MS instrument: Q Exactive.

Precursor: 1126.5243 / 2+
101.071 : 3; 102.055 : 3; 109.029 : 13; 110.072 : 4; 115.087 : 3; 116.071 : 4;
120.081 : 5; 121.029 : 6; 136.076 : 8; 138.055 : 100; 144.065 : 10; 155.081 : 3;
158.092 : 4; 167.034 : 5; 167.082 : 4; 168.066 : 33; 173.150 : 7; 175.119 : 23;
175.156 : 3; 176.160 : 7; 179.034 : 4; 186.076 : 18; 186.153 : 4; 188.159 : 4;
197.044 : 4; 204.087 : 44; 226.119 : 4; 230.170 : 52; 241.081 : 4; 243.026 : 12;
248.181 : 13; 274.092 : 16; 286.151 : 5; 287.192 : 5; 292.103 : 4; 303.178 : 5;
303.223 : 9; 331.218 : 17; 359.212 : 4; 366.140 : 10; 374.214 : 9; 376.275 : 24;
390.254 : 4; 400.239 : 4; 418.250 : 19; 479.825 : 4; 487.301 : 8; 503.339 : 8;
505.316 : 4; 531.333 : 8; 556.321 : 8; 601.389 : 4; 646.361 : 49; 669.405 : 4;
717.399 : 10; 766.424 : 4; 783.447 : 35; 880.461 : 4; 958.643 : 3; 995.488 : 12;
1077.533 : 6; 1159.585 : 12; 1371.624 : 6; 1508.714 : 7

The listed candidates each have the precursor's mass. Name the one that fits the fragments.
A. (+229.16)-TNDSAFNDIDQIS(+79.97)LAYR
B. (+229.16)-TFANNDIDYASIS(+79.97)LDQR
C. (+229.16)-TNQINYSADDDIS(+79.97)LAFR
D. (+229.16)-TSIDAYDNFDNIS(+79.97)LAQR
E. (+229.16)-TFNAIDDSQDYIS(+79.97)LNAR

D. How many b and y ions does each candidate match? 2 for A, 3 for B, 2 for C, 12 for D and 2 for E.

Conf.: 99%
Matched peaks: 101.071 = imm(Q); 120.081 = imm(F); 136.076 = imm(Y); 158.092 = y1-NH3+; 175.119 = y1+; 230.170 = intact tag; 286.151 = y2-NH3+; 303.178 = y2+; 303.223 = a1+; 331.218 = b1+; 374.214 = y3+; 390.254 = a2+; 400.239 = b2-H2O+; 418.250 = b2+; 487.301 = y4+; 503.339 = a3+; 531.333 = b3+; 556.321 = y5-H3PO4+; 646.361 = b4+; 669.405 = y6-H3PO4+; 717.399 = b5+; 783.447 = y7-H3PO4+; 880.461 = b6+; 995.488 = b7+; 1077.533 = p-H3PO4++; 1159.585 = y10-H3PO4+; 1371.624 = b10+; 1508.714 = y13-H3PO4+